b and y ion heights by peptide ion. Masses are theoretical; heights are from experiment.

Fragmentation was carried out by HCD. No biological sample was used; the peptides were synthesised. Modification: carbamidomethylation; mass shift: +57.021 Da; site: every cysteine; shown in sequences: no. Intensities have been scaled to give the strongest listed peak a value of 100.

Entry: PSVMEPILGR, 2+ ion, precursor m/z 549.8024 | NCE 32
175.119	9 y(1)
185.092	41 b(2)
232.140	6 y(2)
278.184	2 y(5)^2+
284.160	31 b(3)
345.224	4 y(3)
415.201	10 b(4)
458.309	2 y(4)
544.244	10 b(5)
555.361	100 y(5)
641.296	1 b(6)
684.404	42 y(6)
815.444	77 y(7)
914.513	47 y(8)
1001.545	61 y(9)

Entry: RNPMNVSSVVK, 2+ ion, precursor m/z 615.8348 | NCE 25
147.113	80 y(1)
246.181	60 y(2)
886.420	40 b(8)
985.488	100 b(9)
1084.557	80 b(10)

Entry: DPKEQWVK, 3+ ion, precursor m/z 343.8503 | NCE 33
147.113	100 y(1)
213.087	5 b(2)
246.181	52 y(2)
341.182	4 b(3)
409.232	7 y(6)^2+
432.261	18 y(3)
457.758	7 y(7)^2+
470.225	3 b(4)
560.319	4 y(4)
689.362	11 y(5)
817.457	7 y(6)